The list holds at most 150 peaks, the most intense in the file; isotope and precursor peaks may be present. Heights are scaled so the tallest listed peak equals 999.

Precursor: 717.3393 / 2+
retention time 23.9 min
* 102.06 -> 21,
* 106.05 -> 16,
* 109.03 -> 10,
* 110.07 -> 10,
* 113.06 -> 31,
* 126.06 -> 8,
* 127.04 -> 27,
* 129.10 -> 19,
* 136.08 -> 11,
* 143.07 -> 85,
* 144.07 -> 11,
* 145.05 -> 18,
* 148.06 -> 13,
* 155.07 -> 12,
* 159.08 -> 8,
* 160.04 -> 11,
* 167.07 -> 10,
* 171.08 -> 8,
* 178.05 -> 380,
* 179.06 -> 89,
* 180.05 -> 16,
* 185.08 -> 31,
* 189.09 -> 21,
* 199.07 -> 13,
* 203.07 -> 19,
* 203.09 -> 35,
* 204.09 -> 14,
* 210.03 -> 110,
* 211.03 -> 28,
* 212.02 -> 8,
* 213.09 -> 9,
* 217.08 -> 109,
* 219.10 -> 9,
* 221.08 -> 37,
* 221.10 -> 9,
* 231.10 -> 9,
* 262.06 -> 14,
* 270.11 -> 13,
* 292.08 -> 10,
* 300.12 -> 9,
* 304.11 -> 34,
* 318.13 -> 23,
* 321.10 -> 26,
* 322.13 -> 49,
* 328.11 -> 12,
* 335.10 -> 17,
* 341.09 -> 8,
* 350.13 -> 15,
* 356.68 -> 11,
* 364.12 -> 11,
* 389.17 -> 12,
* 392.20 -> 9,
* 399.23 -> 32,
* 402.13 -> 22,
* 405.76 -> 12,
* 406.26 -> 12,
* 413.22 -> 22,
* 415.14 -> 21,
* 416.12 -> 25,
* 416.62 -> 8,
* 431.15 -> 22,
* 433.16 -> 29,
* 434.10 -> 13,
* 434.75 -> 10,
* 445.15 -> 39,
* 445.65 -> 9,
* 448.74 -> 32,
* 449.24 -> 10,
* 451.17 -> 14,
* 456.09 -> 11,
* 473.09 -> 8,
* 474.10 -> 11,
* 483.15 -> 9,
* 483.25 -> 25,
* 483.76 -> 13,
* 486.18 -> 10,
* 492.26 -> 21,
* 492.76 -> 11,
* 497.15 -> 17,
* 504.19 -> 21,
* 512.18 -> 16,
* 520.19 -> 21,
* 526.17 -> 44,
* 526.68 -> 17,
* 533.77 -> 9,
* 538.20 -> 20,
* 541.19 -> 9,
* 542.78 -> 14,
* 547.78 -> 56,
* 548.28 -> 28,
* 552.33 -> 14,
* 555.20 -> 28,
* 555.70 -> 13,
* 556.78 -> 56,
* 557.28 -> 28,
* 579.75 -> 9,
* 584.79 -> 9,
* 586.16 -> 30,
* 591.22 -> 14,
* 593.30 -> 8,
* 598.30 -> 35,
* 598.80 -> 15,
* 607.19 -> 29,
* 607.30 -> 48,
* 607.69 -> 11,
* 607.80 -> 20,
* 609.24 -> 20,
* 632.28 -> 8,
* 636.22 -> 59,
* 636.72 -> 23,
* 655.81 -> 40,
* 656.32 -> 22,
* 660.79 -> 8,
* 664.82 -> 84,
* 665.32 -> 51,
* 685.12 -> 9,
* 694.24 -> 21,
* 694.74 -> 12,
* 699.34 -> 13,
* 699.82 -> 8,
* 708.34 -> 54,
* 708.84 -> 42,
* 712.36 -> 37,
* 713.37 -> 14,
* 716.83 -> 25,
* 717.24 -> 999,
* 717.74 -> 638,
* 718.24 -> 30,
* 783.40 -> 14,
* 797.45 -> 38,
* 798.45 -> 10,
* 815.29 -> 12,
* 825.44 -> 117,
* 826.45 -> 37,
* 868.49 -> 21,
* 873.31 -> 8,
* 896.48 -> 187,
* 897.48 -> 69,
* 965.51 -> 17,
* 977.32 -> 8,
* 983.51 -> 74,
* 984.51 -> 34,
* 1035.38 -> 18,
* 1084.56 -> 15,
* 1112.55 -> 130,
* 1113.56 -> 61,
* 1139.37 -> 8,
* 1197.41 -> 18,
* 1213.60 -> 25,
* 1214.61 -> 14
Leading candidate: LGPRQC[Carbamidomethyl]IASETDS [99%]
Modified residues: carbamidomethylation on C6 | Formula: C57H96N18O23S | Explained intensity: 37% | Backbone bonds with an ion: 10 of 12 | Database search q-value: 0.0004 | Measured neutral mass: 1432.664 Da | Order taken from the database: P3-Q5
Explained peaks: 896.48 b8, 1112.55 b10, 825.44 b7, 217.08 int. SE, 664.82 b12++, 983.51 b9, 897.48 b8 M+1, 1113.56 b10 M+1, 547.78 b10-H2O++, 556.78 b10++, 708.34 precursor-H2O++, 665.32 b12++ M+1, 322.13 y3, 607.30 b11++, 708.84 precursor-H2O++ M+1, 655.81 b12-H2O++, 797.45 a7, 221.08 y2, 826.45 b7 M+1, 712.36 b6, 598.30 b11-H2O++, 984.51 b9 M+1, 304.11 y3-H2O, 448.74 b8++, 433.16 y4-H2O, 548.28 b10-H2O++ M+1, 557.28 b10++ M+1, 483.25 b9-H2O++, 1213.60 b11, 318.13 int. SET, 656.32 b12-H2O++ M+1, 413.22 b7++, 189.09 int. SE-CO, 102.06 imm(E), 492.26 b9++, 868.49 a8, 520.19 y5-H2O, 538.20 y5, 607.80 b11++ M+1, 609.24 y6, 203.07 y2-H2O, 106.05 y1, 1084.56 a10, 598.80 b11-H2O++ M+1, 451.17 y4, 713.37 b6 M+1, 552.33 b5, 1214.61 b11 M+1, 591.22 y6-H2O, 483.76 b9-H2O++ M+1, 199.07 int. SE-H2O, 389.17 int. ASET, 492.76 b9++ M+1, 356.68 b6++, 798.45 a7 M+1, 300.12 int. SET-H2O, 213.09 int. ET-H2O, 231.10 int. ET, 660.79 y12++, 632.28 y11++, 159.08 int. AS

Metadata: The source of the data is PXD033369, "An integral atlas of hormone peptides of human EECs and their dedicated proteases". In terms of species, the sample is from Homo sapiens. Which protease was used? None; the peptides were measured undigested. The mass spectrometer was Orbitrap Exploris 480.